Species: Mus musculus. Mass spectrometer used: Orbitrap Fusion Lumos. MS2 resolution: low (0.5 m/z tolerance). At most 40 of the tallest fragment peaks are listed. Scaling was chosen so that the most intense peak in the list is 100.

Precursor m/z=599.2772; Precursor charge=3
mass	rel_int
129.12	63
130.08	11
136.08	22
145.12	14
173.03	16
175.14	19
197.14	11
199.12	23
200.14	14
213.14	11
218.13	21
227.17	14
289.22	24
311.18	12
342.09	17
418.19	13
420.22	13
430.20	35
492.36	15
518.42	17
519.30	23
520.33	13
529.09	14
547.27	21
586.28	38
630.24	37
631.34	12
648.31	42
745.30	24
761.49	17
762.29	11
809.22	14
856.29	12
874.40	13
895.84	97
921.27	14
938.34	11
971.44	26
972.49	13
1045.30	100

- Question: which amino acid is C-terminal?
  R = arginine.

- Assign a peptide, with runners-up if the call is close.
  KGYAVELPEDM(+15.99)EENR
Confidence: 0.99

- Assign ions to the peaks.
  136.08 Imm-Y; 145.12 y2++; 175.14 y1; 289.22 y2; 418.19 y3; 420.22 b4; 430.20 b8++; 518.42 y8++; 519.30 b5; 547.27 y4; 630.24 y10-H2O++ or b6-H2O; 648.31 b6; 745.30 b13-H2O++; 761.49 b7; 809.22 y6; 938.34 y7

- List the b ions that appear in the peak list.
  b4, b5, b6, b7 and b8.

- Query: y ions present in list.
  y1, y2, y3, y4, y6, y7 and y8.